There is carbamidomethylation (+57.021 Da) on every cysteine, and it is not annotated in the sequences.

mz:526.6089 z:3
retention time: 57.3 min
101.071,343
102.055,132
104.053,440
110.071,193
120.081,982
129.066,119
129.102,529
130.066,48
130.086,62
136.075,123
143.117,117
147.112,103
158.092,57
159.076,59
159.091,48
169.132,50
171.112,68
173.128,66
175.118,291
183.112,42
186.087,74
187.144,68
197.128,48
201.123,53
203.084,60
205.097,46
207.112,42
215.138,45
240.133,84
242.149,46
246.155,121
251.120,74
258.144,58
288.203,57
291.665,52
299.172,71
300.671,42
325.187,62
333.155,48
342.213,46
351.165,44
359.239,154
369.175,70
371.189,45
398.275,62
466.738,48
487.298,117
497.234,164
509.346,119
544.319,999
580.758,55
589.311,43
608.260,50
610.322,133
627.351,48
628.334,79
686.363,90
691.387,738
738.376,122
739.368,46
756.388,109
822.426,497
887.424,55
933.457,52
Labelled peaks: y1 +R = 175.118, y2 +A = 246.155, y3 +L = 359.239, y4 +Q = 487.298, y5 +G = 544.319, y6 +F = 691.387, y7 +M = 822.426, b2 +EK = 258.144, b6 = 628.334, b7 +Q = 756.388, b8 +M = 887.424, y1-NH3 = 158.092, y3-NH3 = 342.213, y8-NH3 = 933.457, b2-H2O = 240.133, b3-H2O = 369.175, b5-H2O = 497.234, b6-H2O = 610.322, b7-H2O = 738.376, a1 = 102.055, int(AG) = 129.066, int(GL-CO) = 143.117, int(GL) = 171.112, int(GQ) = 186.087, int(FG) = 205.097, int(LQ) = 242.149, int(GLQ) = 299.172, int(FGQ) = 333.155, int(EAGL) = 371.189, immonium Q = 101.071, immonium M = 104.053, immonium F = 120.081
Leading candidate: EKEAGLQMFGQLAR
How sure: very high
Calculated monoisotopic mass: 1576.8032 Da; Mass error: +1.1 ppm; Matched intensity: 72%; Protein: Ubiquitin conjugation factor E4 A (UBE4A, Q14139); Location: 831-844; Taxon: Homo sapiens; Stretches of unproven order: E1-K2, E3-L6

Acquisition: In terms of species, the sample is from Homo sapiens. Sample conditions: material: ejaculated spermatozoa. Proteins were cut into peptides with trypsin. Spectra were acquired by HCD fragmentation.